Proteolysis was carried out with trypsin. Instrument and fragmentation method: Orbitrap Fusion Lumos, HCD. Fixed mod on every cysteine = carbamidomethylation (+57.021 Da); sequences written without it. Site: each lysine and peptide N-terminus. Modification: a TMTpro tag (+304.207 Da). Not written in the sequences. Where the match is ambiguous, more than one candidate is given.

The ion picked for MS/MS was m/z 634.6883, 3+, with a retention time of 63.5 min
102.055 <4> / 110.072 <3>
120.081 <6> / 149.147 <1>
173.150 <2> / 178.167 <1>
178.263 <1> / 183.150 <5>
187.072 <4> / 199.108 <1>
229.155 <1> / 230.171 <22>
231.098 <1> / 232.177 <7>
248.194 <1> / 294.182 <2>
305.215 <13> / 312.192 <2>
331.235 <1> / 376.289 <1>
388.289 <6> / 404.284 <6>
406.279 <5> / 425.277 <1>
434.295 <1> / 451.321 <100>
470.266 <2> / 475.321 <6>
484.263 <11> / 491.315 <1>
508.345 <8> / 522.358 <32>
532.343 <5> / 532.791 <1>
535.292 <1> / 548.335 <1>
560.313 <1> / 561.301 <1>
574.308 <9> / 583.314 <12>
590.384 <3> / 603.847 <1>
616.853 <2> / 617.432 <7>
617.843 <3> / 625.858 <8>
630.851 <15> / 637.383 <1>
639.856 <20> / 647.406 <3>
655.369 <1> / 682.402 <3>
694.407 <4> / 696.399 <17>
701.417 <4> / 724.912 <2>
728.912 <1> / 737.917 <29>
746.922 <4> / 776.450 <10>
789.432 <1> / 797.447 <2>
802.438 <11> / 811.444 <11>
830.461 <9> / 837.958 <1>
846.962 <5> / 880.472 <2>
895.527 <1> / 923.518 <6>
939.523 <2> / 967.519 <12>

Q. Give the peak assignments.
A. 102.06 immonium E | 120.08 immonium F | 305.22 tag ion | 376.29 a1 | 404.28 b1 | 434.30 y1-NH3 | 451.32 y1 | 491.32 b2 | 508.35 y2 | 590.38 b3 | 637.38 y3 | 647.41 b4 | 694.41 y4 | 776.45 b5 | 880.47 y6 | 895.53 a6 | 923.52 b6

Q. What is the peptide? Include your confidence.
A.
- VSVGEFVGEGEGK	very high, 99%

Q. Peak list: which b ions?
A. b1, b2, b3, b4, b5 and b6.

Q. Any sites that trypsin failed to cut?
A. Count: 0.

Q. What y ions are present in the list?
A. y1, y2, y3, y4 and y6.